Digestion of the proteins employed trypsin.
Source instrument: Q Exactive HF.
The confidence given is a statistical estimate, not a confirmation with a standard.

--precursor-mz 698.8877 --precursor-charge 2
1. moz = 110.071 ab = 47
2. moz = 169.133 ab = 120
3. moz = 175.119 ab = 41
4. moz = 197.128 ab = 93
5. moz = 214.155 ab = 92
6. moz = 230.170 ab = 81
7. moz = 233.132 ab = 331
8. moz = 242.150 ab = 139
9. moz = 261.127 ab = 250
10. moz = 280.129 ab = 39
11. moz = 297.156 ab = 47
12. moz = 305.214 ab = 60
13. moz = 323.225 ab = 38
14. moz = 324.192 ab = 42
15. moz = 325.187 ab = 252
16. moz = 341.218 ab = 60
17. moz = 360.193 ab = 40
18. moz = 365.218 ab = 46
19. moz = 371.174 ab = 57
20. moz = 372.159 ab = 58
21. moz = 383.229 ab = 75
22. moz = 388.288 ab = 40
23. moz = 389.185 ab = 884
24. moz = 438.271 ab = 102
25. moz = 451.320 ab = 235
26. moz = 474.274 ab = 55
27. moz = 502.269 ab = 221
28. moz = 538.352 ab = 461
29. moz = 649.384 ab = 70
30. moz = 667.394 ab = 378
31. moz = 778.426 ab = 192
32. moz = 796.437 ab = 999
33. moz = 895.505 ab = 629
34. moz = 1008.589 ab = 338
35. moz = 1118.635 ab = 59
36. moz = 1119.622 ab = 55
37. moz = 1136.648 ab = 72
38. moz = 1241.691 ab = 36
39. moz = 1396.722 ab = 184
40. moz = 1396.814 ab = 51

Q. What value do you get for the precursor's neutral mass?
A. Neutral mass: 1395.761 Da; formula: (m/z − 1.00728) × 2.

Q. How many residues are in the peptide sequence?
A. It contains 9 residues.

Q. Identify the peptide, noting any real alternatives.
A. M[Oxidation]LQLVEESK[TMTpro] (99%)

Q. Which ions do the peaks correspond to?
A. 197.128 = b2-CH4SO | 214.155 = LQ-CO internal | 233.132 = a2 | 242.150 = LQ internal | 261.127 = b2 | 305.214 = intact tag | 325.187 = b3-CH4SO | 341.218 = QLV internal | 371.174 = b3-H2O | 372.159 = b3-NH3 | 389.185 = b3 | 438.271 = b4-CH4SO | 451.320 = y1 | 474.274 = a4 | 502.269 = b4 | 538.352 = y2 | 649.384 = y3-H2O | 667.394 = y3 | 778.426 = y4-H2O | 796.437 = y4 | 895.505 = y5 | 1008.589 = y6 | 1118.635 = y7-H2O | 1119.622 = y7-NH3 | 1136.648 = y7

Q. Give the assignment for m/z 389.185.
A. At m/z 389.185 the ion is b3, which denotes the first 3 residues (MLQ), charge 1+.

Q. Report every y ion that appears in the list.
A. y1, y2, y3, y4, y5, y6 and y7.

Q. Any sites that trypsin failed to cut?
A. It has none.